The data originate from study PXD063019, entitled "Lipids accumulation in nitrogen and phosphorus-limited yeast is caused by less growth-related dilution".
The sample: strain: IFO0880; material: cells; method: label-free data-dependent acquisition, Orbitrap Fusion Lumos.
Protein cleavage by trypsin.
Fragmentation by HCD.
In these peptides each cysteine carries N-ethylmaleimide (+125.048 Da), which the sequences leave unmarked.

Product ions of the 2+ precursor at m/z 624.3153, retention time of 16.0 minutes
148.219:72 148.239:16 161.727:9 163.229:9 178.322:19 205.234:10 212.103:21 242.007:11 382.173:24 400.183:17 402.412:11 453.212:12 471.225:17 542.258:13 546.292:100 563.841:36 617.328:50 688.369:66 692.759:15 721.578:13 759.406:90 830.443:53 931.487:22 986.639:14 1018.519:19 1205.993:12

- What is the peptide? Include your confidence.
  ASASTAAAAPGSASK (secure)

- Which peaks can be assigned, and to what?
  - 546.292: y_6
- 759.406: y_9
- 688.369: y_8
- 830.443: y_10
- 617.328: y_7
- 931.487: y_11
- 212.103: b_3-H2O
- 1018.519: y_12
- 471.225: b_6-H2O
- 400.183: b_5-H2O
- 542.258: b_7-H2O

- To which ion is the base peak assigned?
  The signal at m/z 546.292 is annotated y_6: the last 6 residues (PGSASK), charge 1+.

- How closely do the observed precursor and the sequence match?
  The computed m/z is 624.3149; the error is therefore +0.6 ppm.

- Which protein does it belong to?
  Citrate synthase (FGENESH: predicted gene_15.240, A0A0K3CQ20, Rhodotorula toruloides), residues 1468 to 1482 (shared; other genes: 1).

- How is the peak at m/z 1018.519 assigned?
  m/z 1018.519 = y_12; the last 12 residues (STAAAAPGSASK), charge 1+.